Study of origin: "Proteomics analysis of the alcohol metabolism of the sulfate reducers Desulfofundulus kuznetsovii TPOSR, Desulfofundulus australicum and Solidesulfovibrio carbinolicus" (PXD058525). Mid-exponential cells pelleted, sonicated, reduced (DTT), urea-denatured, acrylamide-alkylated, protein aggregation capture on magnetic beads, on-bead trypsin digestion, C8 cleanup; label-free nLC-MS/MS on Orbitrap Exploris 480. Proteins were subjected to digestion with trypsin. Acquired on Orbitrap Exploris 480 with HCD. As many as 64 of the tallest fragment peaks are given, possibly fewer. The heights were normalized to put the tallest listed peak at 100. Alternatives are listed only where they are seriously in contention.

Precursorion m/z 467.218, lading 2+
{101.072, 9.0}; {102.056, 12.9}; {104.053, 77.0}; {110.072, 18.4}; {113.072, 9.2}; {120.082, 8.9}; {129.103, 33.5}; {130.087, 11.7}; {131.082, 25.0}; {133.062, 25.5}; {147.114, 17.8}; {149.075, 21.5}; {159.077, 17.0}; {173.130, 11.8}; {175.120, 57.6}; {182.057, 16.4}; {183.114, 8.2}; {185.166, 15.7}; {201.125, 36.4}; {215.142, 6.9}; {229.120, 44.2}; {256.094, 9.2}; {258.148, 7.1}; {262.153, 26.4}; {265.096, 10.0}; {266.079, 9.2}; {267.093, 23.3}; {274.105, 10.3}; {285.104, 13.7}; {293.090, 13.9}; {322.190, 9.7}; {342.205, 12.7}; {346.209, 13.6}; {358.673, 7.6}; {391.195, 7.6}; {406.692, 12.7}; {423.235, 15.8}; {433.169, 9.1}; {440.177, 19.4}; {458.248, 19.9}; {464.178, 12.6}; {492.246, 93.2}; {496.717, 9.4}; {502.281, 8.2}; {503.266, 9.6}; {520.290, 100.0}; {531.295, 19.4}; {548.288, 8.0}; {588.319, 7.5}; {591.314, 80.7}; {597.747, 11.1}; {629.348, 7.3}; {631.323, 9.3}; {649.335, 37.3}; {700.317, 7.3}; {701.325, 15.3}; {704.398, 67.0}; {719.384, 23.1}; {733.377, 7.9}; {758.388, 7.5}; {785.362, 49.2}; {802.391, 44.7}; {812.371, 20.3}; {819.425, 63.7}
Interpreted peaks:
* 102.06 = immonium E
* 104.05 = immonium M
* 110.07 = immonium H
* 120.08 = immonium F
* 175.12 = y1
* 267.09 = b2-H2O
* 285.10 = b2
* 322.19 = y2
* 423.24 = y3
* 502.28 = y4-H2O
* 503.27 = y4-NH3
* 520.29 = y4
* 631.32 = y5-H2O
* 649.34 = y5
Top candidate: M[+15.9949]HEPTFR - 0.98
PTMs: oxidation on M1; Chemical formula: C40H60N12O12S; Calculated mass: 932.4174 Da; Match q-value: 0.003